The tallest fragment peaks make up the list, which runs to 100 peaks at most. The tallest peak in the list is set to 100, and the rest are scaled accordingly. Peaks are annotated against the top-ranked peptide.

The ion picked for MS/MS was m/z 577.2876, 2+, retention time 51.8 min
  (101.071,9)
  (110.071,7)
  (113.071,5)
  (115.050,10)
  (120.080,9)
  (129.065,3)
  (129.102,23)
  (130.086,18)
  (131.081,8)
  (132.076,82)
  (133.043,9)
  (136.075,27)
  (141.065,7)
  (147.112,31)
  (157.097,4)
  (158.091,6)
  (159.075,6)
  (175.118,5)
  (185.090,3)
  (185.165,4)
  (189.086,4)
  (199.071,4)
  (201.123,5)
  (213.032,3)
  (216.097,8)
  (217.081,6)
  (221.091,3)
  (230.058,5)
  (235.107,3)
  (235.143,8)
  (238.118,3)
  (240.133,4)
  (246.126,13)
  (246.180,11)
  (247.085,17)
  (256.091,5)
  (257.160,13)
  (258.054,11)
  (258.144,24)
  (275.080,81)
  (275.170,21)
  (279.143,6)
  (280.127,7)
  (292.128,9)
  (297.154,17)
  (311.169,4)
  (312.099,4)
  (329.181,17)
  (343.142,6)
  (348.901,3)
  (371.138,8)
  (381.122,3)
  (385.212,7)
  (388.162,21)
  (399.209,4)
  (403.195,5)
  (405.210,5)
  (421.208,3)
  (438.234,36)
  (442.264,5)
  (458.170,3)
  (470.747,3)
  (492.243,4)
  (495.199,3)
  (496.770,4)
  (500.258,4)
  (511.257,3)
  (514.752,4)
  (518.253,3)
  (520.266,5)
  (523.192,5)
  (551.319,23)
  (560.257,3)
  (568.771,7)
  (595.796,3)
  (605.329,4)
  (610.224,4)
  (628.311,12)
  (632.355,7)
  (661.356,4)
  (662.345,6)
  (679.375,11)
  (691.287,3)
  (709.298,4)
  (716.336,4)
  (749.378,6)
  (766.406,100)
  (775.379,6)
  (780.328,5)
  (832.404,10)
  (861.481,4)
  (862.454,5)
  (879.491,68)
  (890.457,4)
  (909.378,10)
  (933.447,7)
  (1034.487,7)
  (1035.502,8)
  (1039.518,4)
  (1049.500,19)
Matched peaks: 147.112 [y1 +K], 275.170 [y2 +Q], 438.234 [y3 +Y], 551.319 [y4 +L], 679.375 [y5 +Q], 766.406 [y6 +S], 879.491 [y7 +L], 1039.518 [y8 +C(cam)], 520.266 [y8(2+)], 275.080 [b2 +NC(cam)], 388.162 [b3 +L], 716.336 [b6 +SQL], 129.102 [y1-H2O], 130.086 [y1-NH3], 257.160 [y2-H2O], 258.144 [y2-NH3], 421.208 [y3-NH3], 662.345 [y5-NH3], 749.378 [y6-NH3], 861.481 [y7-H2O], 511.257 [y8-H2O(2+)], 258.054 [b2-NH3], 371.138 [b3-NH3], 458.170 [b4-NH3], 247.085 [a2], 568.771 [precursor-NH3(2+)], 201.123 [int. LS], 216.097 [int. SQ], 292.128 [int. YQ], 311.169 [int. LSQ-H2O], 329.181 [int. LSQ], 405.210 [int. QLY], 442.264 [int. LSQL], 492.243 [int. SQLY], 101.071 [imm Q], 133.043 [imm C(cam)], 136.075 [imm Y]
Best candidate: NC(cam)LSQLYQK [0.99]
Modified residues: carbamidomethylation on C2
Elemental formula: C49H80N14O16S
Error: +0.8 ppm
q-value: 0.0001
Source protein: phosphoenolpyruvate carboxylase (AXG93_2442s1010, A0A176VE82)
Protein positions: 460-468
Species: Marchantia polymorpha
Neutral mass: 1152.561 Da
Further peaks fit a co-eluting peptide: GTDTYGVTTGFGATSHR (3+), giving 159.075 [b2], 175.118 [y1], 399.209 [y3], 500.258 [y4], 628.311 [y6], 775.379 [y7], 832.404 [y8], 933.447 [y9]

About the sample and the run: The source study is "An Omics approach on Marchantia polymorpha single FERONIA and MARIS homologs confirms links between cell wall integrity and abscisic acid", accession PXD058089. The sample was taken from Marchantia polymorpha. The sample: run type: fraction series; material: thallus with rhizoids; pooled conditions: Tak-1, Tak-2, Mpfer-1, Mpmri-1; extract: strong cation exchange fractionation; fraction: SCX fraction 7. Protein cleavage by trypsin. The instrument was Q Exactive Plus, and the fragmentation method was HCD.